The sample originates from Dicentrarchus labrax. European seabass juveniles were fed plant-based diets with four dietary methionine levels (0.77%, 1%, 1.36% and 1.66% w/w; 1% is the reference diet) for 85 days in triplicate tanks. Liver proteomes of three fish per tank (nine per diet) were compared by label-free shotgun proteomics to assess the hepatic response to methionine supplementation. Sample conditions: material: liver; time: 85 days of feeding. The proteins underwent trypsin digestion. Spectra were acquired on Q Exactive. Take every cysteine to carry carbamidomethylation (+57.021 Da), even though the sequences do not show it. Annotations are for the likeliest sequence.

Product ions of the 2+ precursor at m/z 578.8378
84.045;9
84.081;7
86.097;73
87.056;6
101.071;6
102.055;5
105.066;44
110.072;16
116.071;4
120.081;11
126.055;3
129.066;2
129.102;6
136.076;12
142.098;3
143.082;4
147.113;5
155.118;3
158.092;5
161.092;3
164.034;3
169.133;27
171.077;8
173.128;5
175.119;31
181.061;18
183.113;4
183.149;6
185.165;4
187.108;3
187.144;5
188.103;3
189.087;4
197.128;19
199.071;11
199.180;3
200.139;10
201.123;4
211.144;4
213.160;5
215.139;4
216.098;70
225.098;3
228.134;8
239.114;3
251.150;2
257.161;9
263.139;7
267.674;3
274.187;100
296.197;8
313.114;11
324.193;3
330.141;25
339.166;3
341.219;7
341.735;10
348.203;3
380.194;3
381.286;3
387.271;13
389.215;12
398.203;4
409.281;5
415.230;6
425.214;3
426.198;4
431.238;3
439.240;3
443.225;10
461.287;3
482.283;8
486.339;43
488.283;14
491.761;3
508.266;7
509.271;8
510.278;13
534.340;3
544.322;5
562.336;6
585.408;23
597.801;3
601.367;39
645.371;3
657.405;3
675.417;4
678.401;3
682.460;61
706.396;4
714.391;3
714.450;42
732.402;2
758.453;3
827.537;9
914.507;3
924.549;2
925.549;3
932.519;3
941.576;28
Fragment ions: 175.119 -> y1 +R; 274.187 -> y2 +V; 389.215 -> y3 +D; 488.283 -> y4 +V; 601.367 -> y5 +L; 714.450 -> y6 +L; 827.537 -> y7 +L; 941.576 -> y8 +N; 216.098 -> b2 +SQ; 330.141 -> b3 +N; 443.225 -> b4 +L; 158.092 -> y1-NH3; 257.161 -> y2-NH3; 924.549 -> y8-NH3; 199.071 -> b2-NH3; 313.114 -> b3-NH3; 425.214 -> b4-H2O; 426.198 -> b4-NH3; 188.103 -> a2; 415.230 -> a4; 185.165 -> int. LV-CO; 200.139 -> int. NL-CO; 213.160 -> int. LV; 228.134 -> int. NL; 341.219 -> int. NLL; 84.045 -> immonium Q-NH3; 86.097 -> immonium L/I; 87.056 -> immonium N; 101.071 -> immonium Q; 925.549 -> y8-NH3 M+1
Best match: SQNLLLVDVR - secure
Modified residues: none; Chemical formula: C50H89N15O16; Calculated monoisotopic mass: 1155.6612 Da; Bonds covered: 8 of 9; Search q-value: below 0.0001; Species: Dicentrarchus labrax; Precursor neutral mass: 1155.661 Da